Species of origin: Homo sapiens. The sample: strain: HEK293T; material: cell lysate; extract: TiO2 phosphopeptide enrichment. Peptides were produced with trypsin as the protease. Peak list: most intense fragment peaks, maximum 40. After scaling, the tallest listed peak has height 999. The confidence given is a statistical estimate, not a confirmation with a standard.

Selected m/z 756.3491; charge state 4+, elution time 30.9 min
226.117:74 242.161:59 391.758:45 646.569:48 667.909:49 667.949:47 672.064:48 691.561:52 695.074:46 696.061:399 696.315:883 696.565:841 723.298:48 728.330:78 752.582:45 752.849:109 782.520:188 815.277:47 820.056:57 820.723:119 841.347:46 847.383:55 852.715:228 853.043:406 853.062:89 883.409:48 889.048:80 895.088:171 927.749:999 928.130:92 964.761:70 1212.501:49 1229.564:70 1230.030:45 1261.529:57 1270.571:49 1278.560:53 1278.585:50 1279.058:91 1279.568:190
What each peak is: y24^3+ (927.75) | y24^4+ isotope (696.32) | y24^4+ 2nd isotope (696.57) | y22^3+ isotope (853.04) | y24^4+ (696.06) | y22^3+ (852.72) | y22^2+ 2nd isotope (1279.57) | y7 (782.52) | y22^2+ isotope (1279.06) | y22-H3PO4^2+ (1229.56) | y22^2+ (1278.56) | y21^2+ (1230.03) | y7^2+ (391.76)
Likeliest peptide: IQPQPPDEDGDHS[Phospho]DKEDEQPQVVVLK, tentative
Neutral mass: 3021.367 Da